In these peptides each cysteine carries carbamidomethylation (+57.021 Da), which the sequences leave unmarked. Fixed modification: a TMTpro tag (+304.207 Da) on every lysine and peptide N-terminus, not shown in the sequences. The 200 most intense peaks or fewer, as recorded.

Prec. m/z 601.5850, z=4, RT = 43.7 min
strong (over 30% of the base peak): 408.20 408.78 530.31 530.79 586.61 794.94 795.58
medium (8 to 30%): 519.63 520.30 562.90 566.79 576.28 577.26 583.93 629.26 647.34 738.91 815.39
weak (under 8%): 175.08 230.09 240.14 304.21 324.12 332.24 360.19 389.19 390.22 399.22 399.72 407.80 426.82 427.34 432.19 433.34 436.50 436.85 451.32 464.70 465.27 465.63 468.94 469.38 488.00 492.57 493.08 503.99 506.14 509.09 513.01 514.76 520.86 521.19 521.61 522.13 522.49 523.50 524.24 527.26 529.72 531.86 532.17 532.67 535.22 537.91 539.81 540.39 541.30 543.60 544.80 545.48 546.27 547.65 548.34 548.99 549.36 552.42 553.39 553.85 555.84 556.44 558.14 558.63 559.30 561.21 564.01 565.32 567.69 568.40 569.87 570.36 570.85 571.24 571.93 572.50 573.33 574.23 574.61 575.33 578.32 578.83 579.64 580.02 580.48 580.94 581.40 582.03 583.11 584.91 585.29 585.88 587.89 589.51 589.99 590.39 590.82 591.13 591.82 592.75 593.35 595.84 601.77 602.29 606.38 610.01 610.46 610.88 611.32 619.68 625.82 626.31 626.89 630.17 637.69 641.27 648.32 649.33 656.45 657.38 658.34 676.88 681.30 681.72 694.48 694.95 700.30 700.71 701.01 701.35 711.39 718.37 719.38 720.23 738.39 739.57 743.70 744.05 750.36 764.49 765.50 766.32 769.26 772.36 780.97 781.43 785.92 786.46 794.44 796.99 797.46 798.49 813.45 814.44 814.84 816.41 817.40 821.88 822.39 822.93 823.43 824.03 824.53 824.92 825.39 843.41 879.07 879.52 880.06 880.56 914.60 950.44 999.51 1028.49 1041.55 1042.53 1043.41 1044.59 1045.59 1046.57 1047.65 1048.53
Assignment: RRPAPAQEPPALPAAGSQER
Confidence: near certain
Mods: only the fixed ones; Cleavages seen: 5 of 19; Protein: Circadian input-output histidine kinase CikA (KY5_5876, A0A291QHD3); Residues: 1665-1684; Protein's organism: Streptomyces formicae; Measured neutral mass: 2402.311 Da
Peak assignments: 408.20 (y8²⁺) | 794.94 (b12²⁺) | 586.61 (b14³⁺) | 530.79 (b12³⁺) | 576.28 (y5) | 815.39 (y8) | 562.90 (b13³⁺) | 647.34 (y6) | 629.26 (b16³⁺ or y6-H2O) | 577.26 (y5 iso1) | 738.91 (b11²⁺) | 816.41 (y8 iso1) | 718.37 (y7) | 464.70 (y9²⁺) | 648.32 (y6 iso1) | 879.07 (b14²⁺) | 719.38 (y7 iso1)

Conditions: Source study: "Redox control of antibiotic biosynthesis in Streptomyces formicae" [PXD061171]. Organism: Streptomyces formicae. Sample conditions: material: whole-cell biomass; medium: SFM agar; time: 5 days growth. Digestion was done with trypsin. Tandem mass spectra were obtained on Orbitrap Eclipse by means of CID fragmentation. The fragment scans are low resolution (about ±0.5 m/z).